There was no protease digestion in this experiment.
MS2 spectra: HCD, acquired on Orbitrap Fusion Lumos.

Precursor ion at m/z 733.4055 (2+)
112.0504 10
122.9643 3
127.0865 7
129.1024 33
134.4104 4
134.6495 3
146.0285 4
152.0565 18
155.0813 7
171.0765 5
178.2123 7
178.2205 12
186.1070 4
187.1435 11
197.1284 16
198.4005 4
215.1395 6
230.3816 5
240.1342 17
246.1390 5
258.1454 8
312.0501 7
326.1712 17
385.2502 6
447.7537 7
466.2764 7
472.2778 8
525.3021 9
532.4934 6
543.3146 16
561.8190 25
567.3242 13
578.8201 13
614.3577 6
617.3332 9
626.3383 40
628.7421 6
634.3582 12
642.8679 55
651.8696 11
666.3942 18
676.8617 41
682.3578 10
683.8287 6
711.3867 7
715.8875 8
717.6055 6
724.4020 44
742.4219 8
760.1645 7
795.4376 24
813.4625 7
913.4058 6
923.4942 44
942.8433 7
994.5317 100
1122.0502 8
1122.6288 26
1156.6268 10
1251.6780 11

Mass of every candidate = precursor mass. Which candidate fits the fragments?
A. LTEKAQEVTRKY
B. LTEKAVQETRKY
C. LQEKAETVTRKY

(A)
Tally of matched b and y ions: 17 for A, 15 for B and 7 for C.

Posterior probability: 0.99
Fragment ions: a2 at 187.1435; b2-H2O at 197.1284; b2 at 215.1395; int EK-H2O at 240.1342; int EK at 258.1454; b3-H2O at 326.1712; y3 at 466.2764; b4 at 472.2778; b5-H2O at 525.3021; b5 at 543.3146; y9++ at 561.8190; y4 at 567.3242; b10++ at 578.8201; y10-H2O++ at 617.3332; y10++ at 626.3383; b11-NH3++ at 634.3582; b11++ at 642.8679; y5 at 666.3942; y11++ at 676.8617; precursor-H2O++ at 724.4020; y6 at 795.4376; y7 at 923.4942; y8 at 994.5317; y9 at 1122.6288; b10 at 1156.6268; y10 at 1251.6780